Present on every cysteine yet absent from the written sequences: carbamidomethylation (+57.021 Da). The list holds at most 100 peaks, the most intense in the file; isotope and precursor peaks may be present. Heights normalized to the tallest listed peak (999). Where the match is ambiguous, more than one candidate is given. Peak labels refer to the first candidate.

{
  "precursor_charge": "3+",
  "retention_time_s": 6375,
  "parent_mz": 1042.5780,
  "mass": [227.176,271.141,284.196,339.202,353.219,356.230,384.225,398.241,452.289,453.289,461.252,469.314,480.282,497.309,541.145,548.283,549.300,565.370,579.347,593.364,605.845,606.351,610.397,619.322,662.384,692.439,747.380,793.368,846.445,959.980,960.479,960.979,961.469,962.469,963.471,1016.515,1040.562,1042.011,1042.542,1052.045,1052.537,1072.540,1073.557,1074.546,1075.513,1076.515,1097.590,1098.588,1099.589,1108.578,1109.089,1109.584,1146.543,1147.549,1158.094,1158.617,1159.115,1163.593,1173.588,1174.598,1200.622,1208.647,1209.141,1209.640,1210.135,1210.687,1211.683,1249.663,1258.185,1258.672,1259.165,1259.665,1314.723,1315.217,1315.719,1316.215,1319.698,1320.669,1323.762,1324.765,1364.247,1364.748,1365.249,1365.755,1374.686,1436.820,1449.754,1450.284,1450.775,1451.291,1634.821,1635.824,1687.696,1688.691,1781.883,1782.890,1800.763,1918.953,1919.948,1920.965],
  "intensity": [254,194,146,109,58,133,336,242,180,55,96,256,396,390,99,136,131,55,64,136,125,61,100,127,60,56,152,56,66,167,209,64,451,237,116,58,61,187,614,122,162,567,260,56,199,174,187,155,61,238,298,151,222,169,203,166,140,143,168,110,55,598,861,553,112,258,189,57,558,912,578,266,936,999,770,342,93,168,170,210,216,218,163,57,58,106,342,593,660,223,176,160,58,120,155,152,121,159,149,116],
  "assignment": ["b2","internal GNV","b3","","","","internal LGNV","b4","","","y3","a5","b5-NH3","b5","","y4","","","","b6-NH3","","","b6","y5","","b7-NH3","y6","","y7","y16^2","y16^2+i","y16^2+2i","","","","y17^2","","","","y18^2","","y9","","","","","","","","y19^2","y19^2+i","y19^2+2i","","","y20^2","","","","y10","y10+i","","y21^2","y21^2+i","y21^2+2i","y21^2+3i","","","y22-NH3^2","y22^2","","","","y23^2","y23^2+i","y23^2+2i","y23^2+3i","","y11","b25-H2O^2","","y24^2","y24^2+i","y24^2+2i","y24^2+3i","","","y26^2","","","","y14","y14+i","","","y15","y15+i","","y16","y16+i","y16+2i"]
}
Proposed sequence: LLGNVLVTVLAIHFGKEFTPEVQASWQK at M+1 - 0.90
Modified residues: none
Monoisotopic mass: 3123.7121 Da
Intensity explained: 59%
Residues whose order the peaks leave open: G15-E17, P20-E21, W26-K28

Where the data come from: The sample originates from Homo sapiens. Sample conditions: material: lung tissue; clinical group: lung adenocarcinoma tumor; method: nanoLC-MS/MS, Q Exactive Plus, data-dependent, label-free. Proteins were cut into peptides with trypsin. Which fragmentation method? HCD.